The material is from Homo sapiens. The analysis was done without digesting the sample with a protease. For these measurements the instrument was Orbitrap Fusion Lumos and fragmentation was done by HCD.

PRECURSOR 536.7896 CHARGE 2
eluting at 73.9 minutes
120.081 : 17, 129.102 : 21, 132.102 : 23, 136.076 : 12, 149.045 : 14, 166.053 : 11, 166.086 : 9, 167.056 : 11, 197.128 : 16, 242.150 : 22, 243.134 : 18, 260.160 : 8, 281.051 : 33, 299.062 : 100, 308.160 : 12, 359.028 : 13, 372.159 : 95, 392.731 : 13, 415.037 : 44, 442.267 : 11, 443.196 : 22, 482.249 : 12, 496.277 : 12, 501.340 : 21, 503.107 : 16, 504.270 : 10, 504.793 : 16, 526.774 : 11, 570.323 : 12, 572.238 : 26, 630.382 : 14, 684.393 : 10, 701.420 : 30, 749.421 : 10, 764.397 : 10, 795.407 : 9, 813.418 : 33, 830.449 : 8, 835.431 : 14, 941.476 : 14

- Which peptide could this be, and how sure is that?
  (-17.03)-QLM(+15.99)AEKLQL (prob. 99%)

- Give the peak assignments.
  132.102 y(1); 260.160 y(2); 501.340 y(4); 630.382 y(5); 701.420 y(6); 372.159 b(3); 443.196 b(4); 572.238 b(5); 813.418 b(7); 941.476 b(8); 242.150 y(2)-H2O; 243.134 y(2)-NH3; 684.393 y(6)-NH3; 830.449 y(7)-H2O; 308.160 b(3)-CH4SO; 749.421 b(7)-CH4SO; 795.407 b(7)-H2O; 197.128 a(2); 504.793 precursor-CH4SO++; 442.267 AEKL internal

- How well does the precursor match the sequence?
  The error is +1.1 ppm relative to the theoretical m/z of 536.7890.